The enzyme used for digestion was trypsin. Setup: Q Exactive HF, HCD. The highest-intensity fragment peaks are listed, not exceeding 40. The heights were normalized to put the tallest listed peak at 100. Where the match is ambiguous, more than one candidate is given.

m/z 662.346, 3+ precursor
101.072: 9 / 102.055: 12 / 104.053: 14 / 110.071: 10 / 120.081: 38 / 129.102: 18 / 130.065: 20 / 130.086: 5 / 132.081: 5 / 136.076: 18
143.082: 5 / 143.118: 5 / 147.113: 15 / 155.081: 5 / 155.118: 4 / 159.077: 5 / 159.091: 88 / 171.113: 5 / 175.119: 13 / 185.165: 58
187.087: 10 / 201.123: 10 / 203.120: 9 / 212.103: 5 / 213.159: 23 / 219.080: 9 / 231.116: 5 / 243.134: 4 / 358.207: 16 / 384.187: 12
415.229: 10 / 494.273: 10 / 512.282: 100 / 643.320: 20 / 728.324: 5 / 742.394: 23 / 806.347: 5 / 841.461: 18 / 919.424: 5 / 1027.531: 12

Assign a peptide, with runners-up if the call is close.
LVSMVADELWVVMPGPNK [very strong]

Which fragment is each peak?
147.113  y1
358.207  y3
415.229  y4
512.282  y5
643.320  y6
742.394  y7
841.461  y8
1027.531  y9
213.159  b2
129.102  y1-H2O
130.086  y1-NH3
185.165  a2
143.118  int VA-CO
155.081  int PG
171.113  int VA
203.120  int MV-CO
212.103  int PN
219.080  int SM
231.116  int MV
243.134  int EL
102.055  immonium E
104.053  immonium M
159.091  immonium W

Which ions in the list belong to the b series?
b2.

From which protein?
ATP-dependent transporter ycf16 (PCOR1329_LOCUS29097, A0ABN9SEW8, Prorocentrum cordatum), residues 44 to 61.

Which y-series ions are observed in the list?
y1, y3, y4, y5, y6, y7, y8 and y9.

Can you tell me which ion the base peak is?
Identity of m/z 512.282: y5 - the last 5 residues (PGPNK), charge 1+.